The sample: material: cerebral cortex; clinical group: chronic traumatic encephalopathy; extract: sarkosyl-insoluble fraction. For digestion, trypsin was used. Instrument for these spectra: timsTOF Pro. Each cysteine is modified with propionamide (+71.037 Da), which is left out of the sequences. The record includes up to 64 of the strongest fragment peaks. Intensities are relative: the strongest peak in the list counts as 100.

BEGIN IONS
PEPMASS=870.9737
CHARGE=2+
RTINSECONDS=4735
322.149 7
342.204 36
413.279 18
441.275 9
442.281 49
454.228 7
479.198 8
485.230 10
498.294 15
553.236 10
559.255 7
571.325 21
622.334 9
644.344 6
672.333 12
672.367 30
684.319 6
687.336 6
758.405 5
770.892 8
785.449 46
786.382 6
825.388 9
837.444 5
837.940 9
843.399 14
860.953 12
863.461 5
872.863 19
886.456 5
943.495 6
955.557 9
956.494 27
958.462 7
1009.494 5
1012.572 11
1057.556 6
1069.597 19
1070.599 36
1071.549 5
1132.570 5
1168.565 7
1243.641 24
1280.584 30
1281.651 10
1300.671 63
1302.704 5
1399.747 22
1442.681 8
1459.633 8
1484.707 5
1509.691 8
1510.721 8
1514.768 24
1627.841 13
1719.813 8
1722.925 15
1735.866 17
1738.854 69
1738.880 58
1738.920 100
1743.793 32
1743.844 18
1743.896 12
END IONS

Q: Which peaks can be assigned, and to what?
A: 442.281 is y4, 571.325 is y5 +E, 672.367 is y6 +T, 785.449 is y7 +L, 955.557 is y9 +GL, 1012.572 is y10 +G, 1069.597 is y11 +G, 1243.641 is y12 +C, 622.334 is y12++, 1300.671 is y13 +G, 1399.747 is y14 +V, 1514.768 is y15 +D, 1627.841 is y16 +L, 342.204 is b3 +ILD, 441.275 is b4 +V, 498.294 is b5 +G, 672.333 is b6 +C, 786.382 is b8 +GG, 843.399 is b9 +G, 956.494 is b10 +L, 825.388 is b9-H2O, 1281.651 is b13-H2O, 413.279 is a4, 644.344 is a6

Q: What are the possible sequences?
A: ILDVGCGGGLLTEPLGR
Probability correct: 0.99

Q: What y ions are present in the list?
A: y4, y5, y6, y7, y9, y10, y11, y12, y13, y14, y15 and y16.

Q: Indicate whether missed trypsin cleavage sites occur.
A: There are none.

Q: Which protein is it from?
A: Ubiquinone biosynthesis O-methyltransferase, mitochondrial (COQ3, Q9NZJ6), residues 150 to 166.